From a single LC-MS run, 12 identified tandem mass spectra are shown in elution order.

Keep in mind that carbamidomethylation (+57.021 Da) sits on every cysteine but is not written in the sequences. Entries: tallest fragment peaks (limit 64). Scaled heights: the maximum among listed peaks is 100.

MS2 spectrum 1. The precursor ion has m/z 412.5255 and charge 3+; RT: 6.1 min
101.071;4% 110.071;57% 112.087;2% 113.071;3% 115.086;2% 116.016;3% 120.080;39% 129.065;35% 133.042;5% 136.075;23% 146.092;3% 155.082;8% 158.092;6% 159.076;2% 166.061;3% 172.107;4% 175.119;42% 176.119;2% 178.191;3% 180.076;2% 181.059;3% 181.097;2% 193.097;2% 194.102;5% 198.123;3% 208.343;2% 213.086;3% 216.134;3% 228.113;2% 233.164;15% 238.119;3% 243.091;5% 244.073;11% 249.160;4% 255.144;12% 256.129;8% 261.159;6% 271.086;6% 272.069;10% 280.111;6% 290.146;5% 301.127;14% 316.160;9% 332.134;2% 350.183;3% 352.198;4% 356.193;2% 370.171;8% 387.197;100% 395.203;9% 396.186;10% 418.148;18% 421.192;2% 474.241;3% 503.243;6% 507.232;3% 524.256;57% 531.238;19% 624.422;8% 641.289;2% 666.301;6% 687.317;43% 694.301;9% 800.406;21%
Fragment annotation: 101.071 is a1; 110.071 is Imm-H; 112.087 is Imm-R-NH3; 120.080 is Imm-F; 133.042 is Imm-C(cam); 136.075 is Imm-Y; 158.092 is y1-NH3; 175.119 is y1; 194.102 is y3++; 213.086 is PD internal; 233.164 is FL-CO internal; 261.159 is FL internal; 271.086 is b2-H2O; 272.069 is b2-NH3; 290.146 is y2; 301.127 is YH internal; 370.171 is y3-NH3; 387.197 is y3; 418.148 is b3-H2O; 421.192 is CFL internal; 474.241 is y7++; 507.232 is y4-NH3; 524.256 is y4; 687.317 is y5; 694.301 is b5-H2O; 800.406 is y6
Sequence: QCFLYHPDR, high, 99%
Intensity explained: 70%; Backbone bonds with an ion: 7 of 8

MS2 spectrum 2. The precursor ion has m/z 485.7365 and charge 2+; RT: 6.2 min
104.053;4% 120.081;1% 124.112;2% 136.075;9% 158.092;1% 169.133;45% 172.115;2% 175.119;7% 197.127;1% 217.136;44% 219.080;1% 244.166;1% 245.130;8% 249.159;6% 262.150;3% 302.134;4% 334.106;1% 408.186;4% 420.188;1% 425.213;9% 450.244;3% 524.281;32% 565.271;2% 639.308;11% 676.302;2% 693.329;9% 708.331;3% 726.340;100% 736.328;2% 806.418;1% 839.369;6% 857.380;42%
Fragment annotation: 104.053 is Imm-M; 136.075 is Imm-Y; 158.092 is y1-NH3; 175.119 is y1; 217.136 is a2; 219.080 is MS internal; 245.130 is b2; 262.150 is y2; 302.134 is SDV internal; 334.106 is MSD internal; 408.186 is y3-NH3; 420.188 is y7-H2O++; 425.213 is y3; 524.281 is y4; 639.308 is y5; 708.331 is y6-H2O; 726.340 is y6; 839.369 is y7-H2O; 857.380 is y7
Sequence: IMSDVYSR, high, 99%
Intensity explained: 79%; Backbone bonds with an ion: 7 of 7

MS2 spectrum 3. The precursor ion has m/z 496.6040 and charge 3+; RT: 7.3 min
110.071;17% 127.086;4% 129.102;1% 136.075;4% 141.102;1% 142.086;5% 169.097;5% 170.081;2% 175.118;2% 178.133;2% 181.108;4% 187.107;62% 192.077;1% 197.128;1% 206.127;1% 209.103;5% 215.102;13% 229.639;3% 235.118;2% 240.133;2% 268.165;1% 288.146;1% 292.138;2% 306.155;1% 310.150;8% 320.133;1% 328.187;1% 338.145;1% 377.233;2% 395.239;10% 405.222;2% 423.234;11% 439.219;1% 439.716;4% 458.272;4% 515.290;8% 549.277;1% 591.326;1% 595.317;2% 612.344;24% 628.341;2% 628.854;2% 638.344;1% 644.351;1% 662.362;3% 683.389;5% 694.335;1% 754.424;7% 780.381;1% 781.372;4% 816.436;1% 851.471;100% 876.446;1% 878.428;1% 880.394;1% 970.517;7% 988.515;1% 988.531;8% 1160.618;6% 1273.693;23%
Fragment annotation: 110.071 is Imm-H; 141.102 is PA-CO internal; 169.097 is PA internal; 175.118 is y1; 181.108 is AH-CO internal; 187.107 is a2; 197.128 is PV internal; 209.103 is AH internal; 215.102 is b2; 229.639 is y4++; 235.118 is HP internal; 240.133 is PAA internal; 292.138 is TAH-H2O internal; 306.155 is AHP internal; 310.150 is TAH internal; 328.187 is b3; 423.234 is LTAH internal; 458.272 is y4; 515.290 is y5; 595.317 is y6-NH3; 612.344 is y6; 628.341 is y13-H2O++; 683.389 is y7; 754.424 is y8; 851.471 is y9; 876.446 is b9; 970.517 is y10-H2O; 988.531 is y10; 1160.618 is y12; 1273.693 is y13
Sequence: DVLTAHPAAPGPVSR, high, 99%
Intensity explained: 84%; Backbone bonds with an ion: 10 of 14

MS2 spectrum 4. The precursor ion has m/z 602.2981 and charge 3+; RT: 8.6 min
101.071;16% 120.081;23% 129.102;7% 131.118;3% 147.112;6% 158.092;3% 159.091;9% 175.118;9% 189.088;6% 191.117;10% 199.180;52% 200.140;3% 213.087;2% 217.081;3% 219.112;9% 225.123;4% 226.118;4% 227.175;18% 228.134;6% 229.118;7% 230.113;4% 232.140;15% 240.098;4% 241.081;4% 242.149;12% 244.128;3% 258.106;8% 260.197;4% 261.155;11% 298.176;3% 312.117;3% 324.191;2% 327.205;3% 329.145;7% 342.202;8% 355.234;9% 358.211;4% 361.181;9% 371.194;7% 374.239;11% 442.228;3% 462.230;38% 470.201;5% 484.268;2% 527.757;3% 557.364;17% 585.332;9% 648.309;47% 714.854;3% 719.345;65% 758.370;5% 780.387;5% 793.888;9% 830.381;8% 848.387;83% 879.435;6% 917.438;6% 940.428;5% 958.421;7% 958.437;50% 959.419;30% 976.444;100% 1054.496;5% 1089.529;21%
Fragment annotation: 120.081 is Imm-F; 129.102 is y1-H2O; 147.112 is y1; 191.117 is a2; 219.112 is b2; 527.757 is y10++; 714.854 is y14++; 758.370 is y15++; 780.387 is y8; 793.888 is y16++
Sequence: FAASGGFLHHMAGLSSSK, fairly high, 90%
Intensity explained: 9%; Backbone bonds with an ion: 6 of 17

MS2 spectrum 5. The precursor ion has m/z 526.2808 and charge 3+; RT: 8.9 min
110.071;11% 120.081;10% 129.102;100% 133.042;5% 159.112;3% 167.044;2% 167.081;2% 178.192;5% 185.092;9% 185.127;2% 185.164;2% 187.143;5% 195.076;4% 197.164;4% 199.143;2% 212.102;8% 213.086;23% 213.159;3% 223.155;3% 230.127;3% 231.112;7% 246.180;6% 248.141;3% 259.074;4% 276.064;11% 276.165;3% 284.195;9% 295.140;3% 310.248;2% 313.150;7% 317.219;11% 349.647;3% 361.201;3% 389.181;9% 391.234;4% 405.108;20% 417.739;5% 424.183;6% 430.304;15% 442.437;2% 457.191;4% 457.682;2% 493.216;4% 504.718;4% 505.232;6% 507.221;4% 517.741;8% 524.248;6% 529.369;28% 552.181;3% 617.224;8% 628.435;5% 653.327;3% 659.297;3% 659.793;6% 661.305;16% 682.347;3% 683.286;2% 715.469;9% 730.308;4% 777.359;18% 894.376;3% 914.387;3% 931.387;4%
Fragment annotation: 129.102 is y1-H2O; 159.112 is y3++; 213.086 is b2-CH4SO; 246.180 is y2; 259.074 is b2-H2O; 317.219 is y3; 430.304 is y4; 529.369 is y5; 617.224 is b5-H2O; 628.435 is y6; 715.469 is y7; 730.308 is b6-H2O; 931.387 is b8-H2O
Sequence: EM(ox)DKDLNSVVIAVK, fairly high, 90%
Intensity explained: 44%; Backbone bonds with an ion: 6 of 13

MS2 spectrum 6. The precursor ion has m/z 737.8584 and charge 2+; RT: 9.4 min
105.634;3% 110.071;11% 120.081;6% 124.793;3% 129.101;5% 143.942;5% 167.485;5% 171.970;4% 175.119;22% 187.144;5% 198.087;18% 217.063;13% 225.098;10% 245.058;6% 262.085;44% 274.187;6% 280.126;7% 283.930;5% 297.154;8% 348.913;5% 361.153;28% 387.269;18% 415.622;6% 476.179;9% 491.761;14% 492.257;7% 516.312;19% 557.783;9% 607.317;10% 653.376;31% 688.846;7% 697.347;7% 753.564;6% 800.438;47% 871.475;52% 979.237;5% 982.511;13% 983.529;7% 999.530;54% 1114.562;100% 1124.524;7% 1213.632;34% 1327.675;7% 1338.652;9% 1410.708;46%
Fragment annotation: 110.071 is Imm-H; 120.081 is Imm-F; 175.119 is y1; 198.087 is b2-CH4SO; 245.058 is b2-NH3; 262.085 is b2; 274.187 is y2; 297.154 is b3-CH4SO; 361.153 is b3; 387.269 is y3; 476.179 is b4; 491.761 is y8-NH3++; 516.312 is y4; 557.783 is y9++; 607.317 is y10++; 653.376 is y5; 800.438 is y6; 871.475 is y7; 982.511 is y8-NH3; 999.530 is y8; 1114.562 is y9; 1213.632 is y10; 1327.675 is y11
Sequence: M(ox)NVDQAFHELVR, high, 99%
Intensity explained: 76%; Backbone bonds with an ion: 11 of 11

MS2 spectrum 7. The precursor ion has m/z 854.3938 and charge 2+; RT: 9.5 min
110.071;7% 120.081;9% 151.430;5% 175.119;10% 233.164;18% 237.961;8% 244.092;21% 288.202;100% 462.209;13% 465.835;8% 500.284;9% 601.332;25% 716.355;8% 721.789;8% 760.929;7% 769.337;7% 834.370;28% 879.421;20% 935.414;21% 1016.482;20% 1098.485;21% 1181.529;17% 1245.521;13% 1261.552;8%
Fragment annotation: 110.071 is Imm-H; 120.081 is Imm-F; 175.119 is y1; 233.164 is a2; 288.202 is y2; 500.284 is y4; 601.332 is y5; 716.355 is y6; 879.421 is y7; 1016.482 is y8; 1261.552 is y10
Sequence: LFEGNMHYDTPDIR, high, 99%
Intensity explained: 57%; Backbone bonds with an ion: 8 of 13

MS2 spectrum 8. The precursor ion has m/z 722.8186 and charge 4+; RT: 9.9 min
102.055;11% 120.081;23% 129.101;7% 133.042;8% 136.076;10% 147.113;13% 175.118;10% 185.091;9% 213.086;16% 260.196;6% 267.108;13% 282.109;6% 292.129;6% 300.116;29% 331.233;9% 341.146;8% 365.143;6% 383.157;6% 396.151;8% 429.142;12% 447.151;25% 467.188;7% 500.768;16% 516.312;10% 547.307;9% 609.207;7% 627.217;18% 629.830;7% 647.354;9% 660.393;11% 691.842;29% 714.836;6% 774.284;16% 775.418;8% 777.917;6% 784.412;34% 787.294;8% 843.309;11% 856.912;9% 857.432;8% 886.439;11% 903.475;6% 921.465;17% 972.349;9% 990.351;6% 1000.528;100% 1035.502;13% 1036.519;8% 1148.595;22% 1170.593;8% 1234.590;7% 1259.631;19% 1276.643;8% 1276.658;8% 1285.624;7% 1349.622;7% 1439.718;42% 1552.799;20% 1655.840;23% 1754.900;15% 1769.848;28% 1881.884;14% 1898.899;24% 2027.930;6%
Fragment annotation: 102.055 is a1; 120.081 is Imm-F; 133.042 is Imm-C(cam); 136.076 is Imm-Y; 175.118 is y1; 267.108 is b2; 292.129 is YQ internal; 396.151 is b3; 467.188 is b4; 516.312 is y4; 609.207 is b5-H2O; 627.217 is b5; 629.830 is y10-H2O++; 647.354 is y5; 774.284 is b6; 784.412 is y6; 843.309 is b7-H2O; 856.912 is y13++; 921.465 is y7; 972.349 is b8-H2O; 990.351 is b8; 1035.502 is y8; 1148.595 is y9; 1259.631 is y10-NH3; 1276.658 is y10; 1439.718 is y11; 1552.799 is y12; 1769.848 is y14; 1881.884 is y15-NH3; 1898.899 is y15; 2027.930 is y16
Sequence: EHEACFSEEGCLYQLNHHMEVLR, high, 98%
Intensity explained: 50%; Backbone bonds with an ion: 19 of 22

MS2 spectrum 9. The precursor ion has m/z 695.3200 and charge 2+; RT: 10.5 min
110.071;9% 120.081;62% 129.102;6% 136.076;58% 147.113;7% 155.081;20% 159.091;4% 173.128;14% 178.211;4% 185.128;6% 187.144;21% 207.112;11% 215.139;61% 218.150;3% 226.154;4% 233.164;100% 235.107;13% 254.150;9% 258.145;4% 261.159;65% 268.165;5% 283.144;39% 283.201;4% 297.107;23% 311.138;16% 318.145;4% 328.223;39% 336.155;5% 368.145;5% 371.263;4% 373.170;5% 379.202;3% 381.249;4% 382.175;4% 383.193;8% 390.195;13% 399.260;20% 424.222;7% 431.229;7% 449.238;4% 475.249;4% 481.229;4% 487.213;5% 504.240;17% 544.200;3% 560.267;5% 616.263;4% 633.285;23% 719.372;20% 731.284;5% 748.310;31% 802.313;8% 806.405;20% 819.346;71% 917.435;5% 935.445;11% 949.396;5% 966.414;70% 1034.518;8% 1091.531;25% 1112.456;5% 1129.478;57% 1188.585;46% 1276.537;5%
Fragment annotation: 120.081 is Imm-F; 129.102 is y1-H2O; 136.076 is Imm-Y; 147.113 is y1; 233.164 is a2; 258.145 is y2-H2O; 261.159 is b2; 283.144 is FY-CO internal; 311.138 is FY internal; 373.170 is y3-NH3; 382.175 is YFA internal; 390.195 is y3; 424.222 is b3; 487.213 is y4-NH3; 504.240 is y4; 633.285 is y5; 731.284 is y6-NH3; 748.310 is y6; 802.313 is y7-NH3; 819.346 is y7; 949.396 is y8-NH3; 966.414 is y8; 1112.456 is y9-NH3; 1129.478 is y9; 1276.537 is y10
Sequence: LFYFADENNEK, high, 99%
Intensity explained: 59%; Backbone bonds with an ion: 9 of 10

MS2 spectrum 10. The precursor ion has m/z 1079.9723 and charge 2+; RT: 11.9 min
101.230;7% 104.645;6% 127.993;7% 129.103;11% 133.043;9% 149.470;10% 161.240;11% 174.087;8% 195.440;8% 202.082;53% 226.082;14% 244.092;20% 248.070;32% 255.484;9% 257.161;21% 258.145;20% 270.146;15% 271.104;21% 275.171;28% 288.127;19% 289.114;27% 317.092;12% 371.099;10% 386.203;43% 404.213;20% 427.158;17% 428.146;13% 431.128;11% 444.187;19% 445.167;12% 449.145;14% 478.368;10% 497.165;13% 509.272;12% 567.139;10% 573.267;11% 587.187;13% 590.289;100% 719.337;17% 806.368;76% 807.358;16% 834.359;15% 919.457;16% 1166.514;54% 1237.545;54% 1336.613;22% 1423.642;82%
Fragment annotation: 129.103 is y1-H2O; 133.043 is Imm-C(cam); 174.087 is a2; 202.082 is b2; 248.070 is SC internal; 257.161 is y2-H2O; 258.145 is y2-NH3; 271.104 is b3-H2O; 275.171 is y2; 289.114 is b3; 386.203 is y3-H2O; 404.213 is y3; 431.128 is b4-H2O; 444.187 is WEQ internal; 449.145 is b4; 573.267 is y4-NH3; 590.289 is y4; 719.337 is y5; 806.368 is y6; 919.457 is y7; 1166.514 is y9; 1237.545 is y10; 1336.613 is y11; 1423.642 is y12
Sequence: SNSCSSISVASCISEWEQK, high, 99%
Intensity explained: 73%; Backbone bonds with an ion: 13 of 18

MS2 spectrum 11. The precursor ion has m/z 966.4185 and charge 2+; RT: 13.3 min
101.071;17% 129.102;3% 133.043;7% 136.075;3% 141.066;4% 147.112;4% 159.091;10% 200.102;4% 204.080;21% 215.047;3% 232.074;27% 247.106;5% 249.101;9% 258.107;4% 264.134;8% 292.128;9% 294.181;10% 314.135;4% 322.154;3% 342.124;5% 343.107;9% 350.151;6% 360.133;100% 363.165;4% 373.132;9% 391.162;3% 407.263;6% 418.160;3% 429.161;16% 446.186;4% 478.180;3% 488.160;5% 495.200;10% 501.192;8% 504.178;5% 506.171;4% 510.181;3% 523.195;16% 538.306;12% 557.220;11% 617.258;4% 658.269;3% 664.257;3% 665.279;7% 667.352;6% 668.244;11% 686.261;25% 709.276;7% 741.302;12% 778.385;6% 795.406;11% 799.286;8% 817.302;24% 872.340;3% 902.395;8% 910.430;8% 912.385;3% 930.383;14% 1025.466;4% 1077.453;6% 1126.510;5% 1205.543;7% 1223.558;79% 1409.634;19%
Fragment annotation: 101.071 is Imm-Q; 129.102 is y1-H2O; 133.043 is a1; 136.075 is Imm-Y; 147.112 is y1; 159.091 is Imm-W; 200.102 is AQ internal; 204.080 is a2; 232.074 is b2; 258.107 is QE internal; 264.134 is QY-CO internal; 292.128 is QY internal; 294.181 is y2; 314.135 is PTD internal; 322.154 is YW-CO internal; 342.124 is b3-H2O; 343.107 is b3-NH3; 350.151 is YW internal; 360.133 is b3; 363.165 is AQY internal; 373.132 is DQE internal; 407.263 is y3; 429.161 is PTDD internal; 488.160 is DDQE internal; 495.200 is a4; 504.178 is DQEM internal; 506.171 is b4-NH3; 523.195 is b4; 538.306 is y4; 557.220 is PTDDQ internal; 667.352 is y5; 686.261 is PTDDQE internal; 709.276 is b5; 778.385 is y6-NH3; 795.406 is y6; 910.430 is y7; 1025.466 is y8; 1126.510 is y9; 1205.543 is y10-H2O; 1223.558 is y10; 1409.634 is y11
Sequence: CAQYWPTDDQEMLFK, high, 99%
Intensity explained: 78%; Backbone bonds with an ion: 13 of 14

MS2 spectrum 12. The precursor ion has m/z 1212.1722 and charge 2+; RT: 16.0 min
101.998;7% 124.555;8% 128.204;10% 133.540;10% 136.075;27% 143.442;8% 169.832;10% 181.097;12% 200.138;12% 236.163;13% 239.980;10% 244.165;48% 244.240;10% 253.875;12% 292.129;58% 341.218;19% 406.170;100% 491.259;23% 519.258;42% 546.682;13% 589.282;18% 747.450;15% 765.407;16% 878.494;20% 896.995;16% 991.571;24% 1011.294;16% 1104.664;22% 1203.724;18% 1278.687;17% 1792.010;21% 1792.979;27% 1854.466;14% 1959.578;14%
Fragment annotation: 136.075 is Imm-Y; 244.165 is y2; 292.129 is b2; 341.218 is NLL internal; 406.170 is b3; 491.259 is a4; 519.258 is b4; 589.282 is y5; 1278.687 is y11; 1792.010 is y16
Sequence: YQNLLPLFVGHNLLLVSEEPK, fairly high, 90%
Intensity explained: 52%; Backbone bonds with an ion: 7 of 20

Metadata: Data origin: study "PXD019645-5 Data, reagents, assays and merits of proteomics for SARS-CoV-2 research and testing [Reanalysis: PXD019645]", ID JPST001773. Deep-scale proteomes of cell line models used in SARS-CoV-2 research (Calu-3, Caco-2, ACE2-transfected A549, Vero E6) and proteome changes upon viral infection of Vero E6 cells, reanalysed here. Peptides were generated by digestion with trypsin. What were the spectra measured on? Orbitrap Fusion Lumos.